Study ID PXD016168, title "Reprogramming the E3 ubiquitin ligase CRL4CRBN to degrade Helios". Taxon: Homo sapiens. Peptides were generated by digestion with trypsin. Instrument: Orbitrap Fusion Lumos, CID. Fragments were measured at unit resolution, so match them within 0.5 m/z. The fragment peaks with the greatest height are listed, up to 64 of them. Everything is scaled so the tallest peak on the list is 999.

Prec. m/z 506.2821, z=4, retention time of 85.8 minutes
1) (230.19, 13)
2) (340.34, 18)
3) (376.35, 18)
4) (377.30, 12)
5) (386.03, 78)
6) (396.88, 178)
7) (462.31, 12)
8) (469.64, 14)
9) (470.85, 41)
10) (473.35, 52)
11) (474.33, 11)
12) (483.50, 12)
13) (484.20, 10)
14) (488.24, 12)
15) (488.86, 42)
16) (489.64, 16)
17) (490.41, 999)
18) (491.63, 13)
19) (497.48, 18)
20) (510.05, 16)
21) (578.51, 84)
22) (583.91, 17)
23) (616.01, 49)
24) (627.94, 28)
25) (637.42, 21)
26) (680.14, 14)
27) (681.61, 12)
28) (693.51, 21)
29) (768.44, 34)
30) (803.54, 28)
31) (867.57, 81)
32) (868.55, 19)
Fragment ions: 386.03 y7^3+ | 396.88 y4^2+ | 473.35 y2 | 474.33 y2 13C | 490.41 b2 | 578.51 y7^2+ | 616.01 b8^2+ | 627.94 y8^2+ | 637.42 b3 | 693.51 y9^2+ | 768.44 b4 | 867.57 b5 | 868.55 b5 13C
Suggested sequence: (tmt)-M(ox)LFMVHPEYRPK(tmt)
Probability: 90%
Lower-ranked matches: (tmt)-MLFM(ox)VHPEYRPK(tmt), 5%
Elemental formula: C88[13C]8H150N20[15N]2O21S2
Calculated mass: 2021.0996 Da
Intensity explained: 83%
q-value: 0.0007
Precursor neutral mass: 2021.099 Da
Termini: one end was not made by the enzyme